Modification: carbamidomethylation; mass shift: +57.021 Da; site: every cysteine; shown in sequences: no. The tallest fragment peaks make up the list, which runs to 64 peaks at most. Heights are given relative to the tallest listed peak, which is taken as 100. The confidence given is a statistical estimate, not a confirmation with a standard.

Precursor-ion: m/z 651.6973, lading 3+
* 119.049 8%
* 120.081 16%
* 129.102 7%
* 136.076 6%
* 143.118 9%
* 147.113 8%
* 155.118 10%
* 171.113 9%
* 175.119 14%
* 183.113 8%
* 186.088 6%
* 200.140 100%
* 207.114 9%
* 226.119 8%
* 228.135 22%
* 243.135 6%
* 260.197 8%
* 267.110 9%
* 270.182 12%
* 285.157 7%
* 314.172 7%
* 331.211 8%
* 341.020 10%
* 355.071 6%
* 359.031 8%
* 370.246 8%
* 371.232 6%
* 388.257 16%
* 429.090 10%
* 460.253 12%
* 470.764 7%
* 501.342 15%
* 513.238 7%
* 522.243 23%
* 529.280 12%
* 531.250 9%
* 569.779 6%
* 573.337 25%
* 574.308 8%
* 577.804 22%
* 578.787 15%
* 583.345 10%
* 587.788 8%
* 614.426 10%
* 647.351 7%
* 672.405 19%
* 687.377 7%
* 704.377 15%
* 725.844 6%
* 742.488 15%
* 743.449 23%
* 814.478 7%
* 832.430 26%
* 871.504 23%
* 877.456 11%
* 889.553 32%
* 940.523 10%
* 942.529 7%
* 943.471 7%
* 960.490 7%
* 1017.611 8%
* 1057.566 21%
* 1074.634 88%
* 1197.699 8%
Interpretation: AVVLEALGSGNAGAAVIEGVR - firm, 99%
Theoretical neutral mass: 1952.0691 Da | Explained intensity: 20% | Source protein: L-asparaginase (ansA, P9WPX5) | Location: 224-244 | Organism: Mycobacterium tuberculosis | Neutral mass: 1952.070 Da
Assignments:
* 119.049 8% [none]
* 120.081 16% [none]
* 129.102 7% [none]
* 136.076 6% [none]
* 143.118 9% [a2]
* 147.113 8% [none]
* 155.118 10% [none]
* 171.113 9% [b2]
* 175.119 14% [y1]
* 183.113 8% [none]
* 186.088 6% [none]
* 200.140 100% [none]
* 207.114 9% [none]
* 226.119 8% [none]
* 228.135 22% [none]
* 243.135 6% [none]
* 260.197 8% [none]
* 267.110 9% [none]
* 270.182 12% [b3]
* 285.157 7% [none]
* 314.172 7% [none]
* 331.211 8% [y3]
* 341.020 10% [none]
* 355.071 6% [none]
* 359.031 8% [none]
* 370.246 8% [none]
* 371.232 6% [none]
* 388.257 16% [none]
* 429.090 10% [none]
* 460.253 12% [y4]
* 470.764 7% [none]
* 501.342 15% [none]
* 513.238 7% [none]
* 522.243 23% [none]
* 529.280 12% [none]
* 531.250 9% [none]
* 569.779 6% [none]
* 573.337 25% [y5]
* 574.308 8% [none]
* 577.804 22% [none]
* 578.787 15% [none]
* 583.345 10% [b6]
* 587.788 8% [none]
* 614.426 10% [none]
* 647.351 7% [none]
* 672.405 19% [y6]
* 687.377 7% [none]
* 704.377 15% [none]
* 725.844 6% [none]
* 742.488 15% [none]
* 743.449 23% [y7]
* 814.478 7% [y8]
* 832.430 26% [none]
* 871.504 23% [y9]
* 877.456 11% [none]
* 889.553 32% [none]
* 940.523 10% [none]
* 942.529 7% [y10]
* 943.471 7% [none]
* 960.490 7% [none]
* 1017.611 8% [none]
* 1057.566 21% [none]
* 1074.634 88% [none]
* 1197.699 8% [none]
Likely also present: NIGQFQLIQLK, charge 2, m/z 651.38; its peaks: 147.113 -> y1, 228.135 -> b2, 260.197 -> y2, 285.157 -> b3, 388.257 -> y3, 501.342 -> y4, 614.426 -> y5, 742.488 -> y6, 889.553 -> y7, 1017.611 -> y8, 1074.634 -> y9

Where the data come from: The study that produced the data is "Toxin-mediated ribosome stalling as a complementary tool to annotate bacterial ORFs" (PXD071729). Sample from Mycobacterium tuberculosis H37Rv. Peptides were produced with trypsin as the protease. Spectra were acquired on Orbitrap Eclipse.